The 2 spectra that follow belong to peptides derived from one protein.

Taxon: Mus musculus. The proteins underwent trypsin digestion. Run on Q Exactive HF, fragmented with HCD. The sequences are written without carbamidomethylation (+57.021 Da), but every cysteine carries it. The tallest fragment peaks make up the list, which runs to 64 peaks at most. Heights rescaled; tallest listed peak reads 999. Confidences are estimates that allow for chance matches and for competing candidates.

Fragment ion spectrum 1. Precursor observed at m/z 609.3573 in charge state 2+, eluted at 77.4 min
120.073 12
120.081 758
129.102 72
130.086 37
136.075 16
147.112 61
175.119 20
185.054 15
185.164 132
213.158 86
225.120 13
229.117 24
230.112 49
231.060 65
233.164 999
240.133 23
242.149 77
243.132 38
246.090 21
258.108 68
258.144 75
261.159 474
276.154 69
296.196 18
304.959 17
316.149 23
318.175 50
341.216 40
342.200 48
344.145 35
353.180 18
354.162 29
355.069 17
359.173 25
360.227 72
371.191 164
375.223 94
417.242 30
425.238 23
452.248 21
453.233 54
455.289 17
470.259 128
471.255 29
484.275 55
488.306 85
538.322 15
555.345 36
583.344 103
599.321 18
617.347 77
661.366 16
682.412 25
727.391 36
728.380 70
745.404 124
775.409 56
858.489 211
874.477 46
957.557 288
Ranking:
1) FIVLQELVEK | 99%
Interpreted peaks:
120.073 12 ?
120.081 758 imm. F
129.102 72 y1-H2O
130.086 37 y1-NH3
136.075 16 ?
147.112 61 y1
175.119 20 ?
185.054 15 ?
185.164 132 int(IV-CO)
213.158 86 int(IV)
225.120 13 ?
229.117 24 int(VE)
230.112 49 int(QE-CO)
231.060 65 ?
233.164 999 a2
240.133 23 ?
242.149 77 int(LQ)
243.132 38 int(EL)
246.090 21 ?
258.108 68 int(QE)
258.144 75 y2-H2O
261.159 474 b2
276.154 69 y2
296.196 18 ?
304.959 17 ?
316.149 23 ?
318.175 50 ?
341.216 40 int(VLQ)
342.200 48 int(ELV)
344.145 35 ?
353.180 18 int(LQE-H2O)
354.162 29 ?
355.069 17 ?
359.173 25 ?
360.227 72 b3
371.191 164 int(LQE)
375.223 94 y3
417.242 30 ?
425.238 23 ?
452.248 21 ?
453.233 54 ?
455.289 17 ?
470.259 128 int(VLQE)
471.255 29 ?
484.275 55 int(LQEL)
488.306 85 y4
538.322 15 ?
555.345 36 ?
583.344 103 ?
599.321 18 ?
617.347 77 y5
661.366 16 ?
682.412 25 ?
727.391 36 y6-H2O
728.380 70 y6-NH3
745.404 124 y6
775.409 56 ?
858.489 211 y7
874.477 46 ?
957.557 288 y8

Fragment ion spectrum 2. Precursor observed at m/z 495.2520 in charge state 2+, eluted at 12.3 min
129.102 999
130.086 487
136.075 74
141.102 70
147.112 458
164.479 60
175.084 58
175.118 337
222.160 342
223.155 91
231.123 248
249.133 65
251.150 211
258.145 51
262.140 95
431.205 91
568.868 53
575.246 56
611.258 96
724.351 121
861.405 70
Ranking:
1) KHLEGYDK | 99%
Interpreted peaks:
129.102 999 y1-H2O
130.086 487 y1-NH3
136.075 74 imm. Y
141.102 70 ?
147.112 458 y1
164.479 60 ?
175.084 58 ?
175.118 337 ?
222.160 342 ?
223.155 91 ?
231.123 248 ?
249.133 65 b2-NH3
251.150 211 ?
258.145 51 ?
262.140 95 y2
431.205 91 y7^2+
568.868 53 ?
575.246 56 ?
611.258 96 y5
724.351 121 y6
861.405 70 y7

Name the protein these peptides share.
U3 small nucleolar RNA-associated protein 15 homolog (Utp15, Q8C7V3).

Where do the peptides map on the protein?
KHLEGYDK (359-366), FIVLQELVEK (463-472).

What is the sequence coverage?
18 of its 528 residues (3%).